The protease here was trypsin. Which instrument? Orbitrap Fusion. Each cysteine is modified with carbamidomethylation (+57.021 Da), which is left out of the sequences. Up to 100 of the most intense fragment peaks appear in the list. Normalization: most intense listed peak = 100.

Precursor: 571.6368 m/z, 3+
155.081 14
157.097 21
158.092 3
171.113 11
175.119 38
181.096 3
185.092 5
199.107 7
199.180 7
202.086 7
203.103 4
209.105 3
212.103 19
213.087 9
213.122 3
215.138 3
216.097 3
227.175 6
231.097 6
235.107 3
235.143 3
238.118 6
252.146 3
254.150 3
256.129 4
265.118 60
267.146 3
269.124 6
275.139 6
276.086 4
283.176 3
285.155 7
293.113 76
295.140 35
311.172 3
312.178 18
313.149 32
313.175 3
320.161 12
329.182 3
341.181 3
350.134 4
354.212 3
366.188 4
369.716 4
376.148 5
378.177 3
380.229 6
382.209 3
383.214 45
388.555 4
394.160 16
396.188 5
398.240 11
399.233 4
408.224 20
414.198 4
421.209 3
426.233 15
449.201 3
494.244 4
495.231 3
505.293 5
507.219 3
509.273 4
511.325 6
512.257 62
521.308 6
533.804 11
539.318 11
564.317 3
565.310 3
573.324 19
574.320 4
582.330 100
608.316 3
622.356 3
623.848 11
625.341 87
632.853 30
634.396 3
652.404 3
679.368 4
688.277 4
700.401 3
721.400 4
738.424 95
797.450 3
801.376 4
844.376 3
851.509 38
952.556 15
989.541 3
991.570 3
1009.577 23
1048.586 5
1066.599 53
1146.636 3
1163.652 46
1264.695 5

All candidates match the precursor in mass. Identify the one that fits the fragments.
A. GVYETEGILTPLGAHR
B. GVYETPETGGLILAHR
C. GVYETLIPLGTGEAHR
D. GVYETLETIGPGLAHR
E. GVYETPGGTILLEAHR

Answer: E
Totals of matched b and y ions: 10 for A, 12 for B, 11 for C, 10 for D and 21 for E.

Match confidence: 99%
Annotation: y11^2 582.330; y6 738.424; y5 625.341; internal-YE 293.113; y4 512.257; internal-YE-CO 265.118; y10 1066.599; y11 1163.652; y3 383.214; y1 175.119; y7 851.509; internal-TPGG 313.149; y12^2 632.853; y9 1009.577; b2 157.097; y11-H2O^2 573.324; internal-PGG 212.103; y2 312.178; internal-YET 394.160; internal-PGGTI 426.233; y8 952.556; internal-PG 155.081; b3 320.161; internal-TP-CO 171.113; y12-H2O^2 623.848; internal-PGGTIL 539.318; y10^2 533.804; internal-ET-H2O 213.087; internal-IL-CO 199.180; internal-TP 199.107; internal-TPG-H2O 238.118; internal-IL 227.175; internal-ET 231.097; internal-YET-H2O 376.148; y10-H2O 1048.586; y9^2 505.293; y12 1264.695; y6-NH3 721.400; y4-H2O 494.244; y6^2 369.716; internal-TPG 256.129; internal-ET-CO 203.103; y3-NH3 366.188; y4-NH3 495.231; internal-TP-H2O 181.096; y5^2 313.175; y5-NH3 608.316; a4 421.209; internal-GGTI 329.182; internal-GGT 216.097; internal-TI 215.138; internal-AH 209.105; b4 449.201; y11-NH3 1146.636; y9-H2O 991.570; y1-NH3 158.092; b9-H2O 844.376